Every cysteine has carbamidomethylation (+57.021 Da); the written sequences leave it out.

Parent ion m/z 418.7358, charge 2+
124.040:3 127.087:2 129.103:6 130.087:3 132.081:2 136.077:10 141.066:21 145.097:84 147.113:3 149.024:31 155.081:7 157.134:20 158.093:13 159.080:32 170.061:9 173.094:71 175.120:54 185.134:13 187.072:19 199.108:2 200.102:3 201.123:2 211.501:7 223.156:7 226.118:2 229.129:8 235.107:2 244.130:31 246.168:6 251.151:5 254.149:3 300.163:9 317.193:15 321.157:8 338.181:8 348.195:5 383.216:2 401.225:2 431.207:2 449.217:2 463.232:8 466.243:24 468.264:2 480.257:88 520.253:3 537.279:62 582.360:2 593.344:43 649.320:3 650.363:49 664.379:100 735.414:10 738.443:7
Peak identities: y1 +R = 175.12 | y3 +AA = 317.19 | y4 +Y = 480.26 | y5 +I = 593.34 | y6 +A = 664.38 | y7 +A = 735.41 | b2 +TA = 173.09 | b3 +A = 244.13 | y1-17 = 158.09 | y2-17 = 229.13 | y3-17 = 300.16 | y4-17 = 463.23 | b2-18 = 155.08 | b3-18 = 226.12 | a2 = 145.10 | internal YA = 235.11 | internal AIY = 348.20 | Y immonium = 136.08
Peptide matches:
#1 TAAIYAAR, confident, 99%
Elemental formula: C37H61N11O11; Intensity explained: 60%; Backbone bonds with an ion: 6 of 7; Protein match: Thioredoxin reductase (trxB, Q57C14); Peptide ends: one end was not made by the enzyme; Order not shown by the fragments: none

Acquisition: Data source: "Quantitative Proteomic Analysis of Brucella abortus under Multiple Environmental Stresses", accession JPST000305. Source organism: Brucella abortus. Experimental condition: strain: 104-M; material: cells. For digestion, trypsin was used. Note that the instrument was Q Exactive.